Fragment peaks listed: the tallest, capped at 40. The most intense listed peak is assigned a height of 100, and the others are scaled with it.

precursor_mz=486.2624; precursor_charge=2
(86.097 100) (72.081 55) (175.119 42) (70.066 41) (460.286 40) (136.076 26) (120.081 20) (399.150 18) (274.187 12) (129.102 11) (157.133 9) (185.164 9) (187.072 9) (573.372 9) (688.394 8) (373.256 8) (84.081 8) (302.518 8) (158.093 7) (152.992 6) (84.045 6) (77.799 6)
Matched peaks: imm L/I (86.097), imm V (72.081), y1 (175.119), y4 (460.286), b4 (399.150), y2 (274.187), internal AD (187.072), y5 (573.372), y6 (688.394), y3 (373.256), y1-NH3 (158.093), a1 (84.045)
Matches:
1) (-17.03)-QTADLSVVR: 99%
Calculated mass: 970.5084 Da | Error: +1.9 ppm | Intensity explained: 68% | Observed mass: 970.510 Da | Stretches of unproven order: Q1-A3

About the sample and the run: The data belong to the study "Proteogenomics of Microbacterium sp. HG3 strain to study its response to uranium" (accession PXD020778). The sample material stems from Microbacterium sp. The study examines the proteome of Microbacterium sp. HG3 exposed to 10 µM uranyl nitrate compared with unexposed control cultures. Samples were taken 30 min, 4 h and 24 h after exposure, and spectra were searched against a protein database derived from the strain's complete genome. The sample: strain: HG3. The digest was prepared with trypsin. Instrument of acquisition: Q Exactive HF.